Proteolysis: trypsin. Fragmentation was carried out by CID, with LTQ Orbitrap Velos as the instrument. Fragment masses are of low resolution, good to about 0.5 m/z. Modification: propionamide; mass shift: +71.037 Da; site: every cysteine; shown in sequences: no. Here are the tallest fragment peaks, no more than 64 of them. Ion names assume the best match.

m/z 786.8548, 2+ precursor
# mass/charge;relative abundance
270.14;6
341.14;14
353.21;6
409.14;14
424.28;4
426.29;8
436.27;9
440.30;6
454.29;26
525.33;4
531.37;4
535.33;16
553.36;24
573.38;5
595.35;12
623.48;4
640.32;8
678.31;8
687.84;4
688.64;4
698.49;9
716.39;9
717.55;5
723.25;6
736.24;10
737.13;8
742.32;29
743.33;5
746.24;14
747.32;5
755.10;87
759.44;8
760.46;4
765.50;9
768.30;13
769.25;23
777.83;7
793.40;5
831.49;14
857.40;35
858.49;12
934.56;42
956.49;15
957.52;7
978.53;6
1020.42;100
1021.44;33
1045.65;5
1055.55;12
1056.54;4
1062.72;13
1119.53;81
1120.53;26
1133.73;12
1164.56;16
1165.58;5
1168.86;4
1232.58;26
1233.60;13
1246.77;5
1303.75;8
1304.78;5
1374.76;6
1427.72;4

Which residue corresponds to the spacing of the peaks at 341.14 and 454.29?
Spacing 113.15 -> leucine or isoleucine (L/I), residue mass 113.08.

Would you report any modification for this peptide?
Yes, specifically oxidation on M9 and oxidation on M13.

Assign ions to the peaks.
{"b3": 270.14, "b4": 341.14, "y3": 409.14, "a5": 426.29, "b5-H2O": 436.27, "b5": 454.29, "a6": 525.33, "b6-H2O": 535.33, "b6": 553.36, "y5": 595.35, "y12++": 687.84, "b7-H2O": 698.49, "b7": 716.39, "b7 M+1": 717.55, "y13++": 736.24, "y6": 742.32, "y6 M+1": 743.33, "parent-H2O++": 777.83, "b8": 831.49, "y7": 857.40, "y7 M+1": 858.49, "b9": 978.53, "y8": 1020.42, "y8 M+1": 1021.44, "y9": 1119.53, "y9 M+1": 1120.53, "b11": 1164.56, "b11 M+1": 1165.58, "y10": 1232.58, "y11": 1303.75, "y11 M+1": 1304.78, "y12": 1374.76}

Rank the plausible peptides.
TPAAIVYDM[+15.9949]GESM[+15.9949]R (confidence 99%)